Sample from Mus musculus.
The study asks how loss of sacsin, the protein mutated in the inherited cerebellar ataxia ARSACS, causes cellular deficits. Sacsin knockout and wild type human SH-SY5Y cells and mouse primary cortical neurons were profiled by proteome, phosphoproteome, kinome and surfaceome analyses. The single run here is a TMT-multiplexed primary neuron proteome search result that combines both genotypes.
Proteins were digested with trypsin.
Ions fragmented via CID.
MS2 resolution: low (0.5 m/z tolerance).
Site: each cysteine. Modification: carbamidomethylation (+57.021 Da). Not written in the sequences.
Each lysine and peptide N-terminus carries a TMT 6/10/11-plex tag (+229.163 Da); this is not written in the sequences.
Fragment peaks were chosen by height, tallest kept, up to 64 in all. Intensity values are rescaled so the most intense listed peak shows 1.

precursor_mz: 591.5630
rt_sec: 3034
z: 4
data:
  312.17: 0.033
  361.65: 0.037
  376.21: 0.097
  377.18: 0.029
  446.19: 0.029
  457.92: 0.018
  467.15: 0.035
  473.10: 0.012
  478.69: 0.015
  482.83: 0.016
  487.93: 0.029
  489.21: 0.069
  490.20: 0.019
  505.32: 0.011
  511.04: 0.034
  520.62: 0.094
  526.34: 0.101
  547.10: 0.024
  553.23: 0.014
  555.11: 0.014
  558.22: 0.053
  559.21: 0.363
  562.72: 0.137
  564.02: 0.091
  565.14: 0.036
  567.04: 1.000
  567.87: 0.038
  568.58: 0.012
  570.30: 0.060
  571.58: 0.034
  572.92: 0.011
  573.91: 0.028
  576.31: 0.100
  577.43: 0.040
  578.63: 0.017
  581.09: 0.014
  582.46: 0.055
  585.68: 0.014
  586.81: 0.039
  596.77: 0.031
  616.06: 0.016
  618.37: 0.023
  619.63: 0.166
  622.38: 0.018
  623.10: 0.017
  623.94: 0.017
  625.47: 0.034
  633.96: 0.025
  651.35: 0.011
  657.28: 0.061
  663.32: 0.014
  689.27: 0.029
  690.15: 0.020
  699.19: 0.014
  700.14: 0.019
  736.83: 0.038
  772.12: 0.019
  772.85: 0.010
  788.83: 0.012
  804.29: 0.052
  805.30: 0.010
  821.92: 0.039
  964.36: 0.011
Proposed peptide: RAPS(ph)VANIGSHCDLSLK
Chance of being right: 90%
Also possible: RAPSVANIGS(ph)HCDLSLK (10%)
Molecular formula: C92[13C]8H170N27[15N]2O32PS
Matched intensity: 65%
Backbone bonds with an ion: 7 of 16
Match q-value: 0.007
Protein match: Filamin-A (Flna, Q8BTM8)
Position in protein: 2149-2165
Protein's organism: Mus musculus
Assignments, assuming the first:
- y_1, 376.21
- y_2, 489.21
- y_3, 576.31
- y_4, 689.27
- y_5, 804.29
- y_11²⁺, 736.83
- y_13²⁺, 821.92
- b_6²⁺, 446.19
- b_12³⁺, 520.62
- y_3-H2O, 558.22
- b_4-H3PO4²⁺, 312.17
- b_8-H3PO4²⁺, 511.04
- b_14-H3PO4³⁺, 564.02
- a_3 or b_13-H3PO4³⁺, 526.34
- b_13³⁺ or y_3-NH3, 559.21
- precursor-H3PO4⁴⁺, 567.04
- y_1+i, 377.18
- y_2+i, 490.20
- y_3+i, 577.43
- y_5+i, 805.30